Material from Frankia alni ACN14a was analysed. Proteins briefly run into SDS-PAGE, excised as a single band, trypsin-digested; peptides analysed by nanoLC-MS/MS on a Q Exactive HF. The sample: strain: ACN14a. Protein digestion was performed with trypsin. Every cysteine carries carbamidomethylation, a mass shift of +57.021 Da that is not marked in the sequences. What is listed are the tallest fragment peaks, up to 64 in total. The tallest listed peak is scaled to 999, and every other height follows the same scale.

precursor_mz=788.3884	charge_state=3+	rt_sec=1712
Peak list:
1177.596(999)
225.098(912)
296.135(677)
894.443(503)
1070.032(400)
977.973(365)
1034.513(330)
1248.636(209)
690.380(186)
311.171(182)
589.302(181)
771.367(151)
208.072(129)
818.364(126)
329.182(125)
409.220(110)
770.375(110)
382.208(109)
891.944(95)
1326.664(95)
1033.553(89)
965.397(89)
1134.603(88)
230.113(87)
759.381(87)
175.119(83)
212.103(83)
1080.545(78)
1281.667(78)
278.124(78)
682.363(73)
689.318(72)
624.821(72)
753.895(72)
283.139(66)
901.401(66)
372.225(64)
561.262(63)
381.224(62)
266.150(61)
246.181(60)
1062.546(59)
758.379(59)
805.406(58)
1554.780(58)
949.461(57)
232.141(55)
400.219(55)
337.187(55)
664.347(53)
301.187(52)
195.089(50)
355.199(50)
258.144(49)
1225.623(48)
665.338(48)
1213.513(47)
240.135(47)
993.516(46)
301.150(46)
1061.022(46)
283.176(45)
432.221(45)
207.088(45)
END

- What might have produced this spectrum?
  1. SHAIGDEVEVTYTRN[+0.9840]GQTGTVK (0.98)

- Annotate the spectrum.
  y2 = 246.181, y7 = 690.380, y8 = 805.406, y10 = 1062.546, y11 = 1225.623, y12 = 1326.664, y14 = 1554.780, y16++ = 891.944, y17++ = 949.461, y18++ = 977.973, y19++ = 1034.513, y20++ = 1070.032, y21+++ = 759.381, b2 = 225.098, b3 = 296.135, b4 = 409.220, y20-H2O++ = 1061.022, b2-H2O = 207.088, b3-H2O = 278.124, b14-NH3++ = 771.367, a4 = 381.224, int QT-H2O = 212.103, int QT = 230.113, int GTV-H2O = 240.135, int GTV = 258.144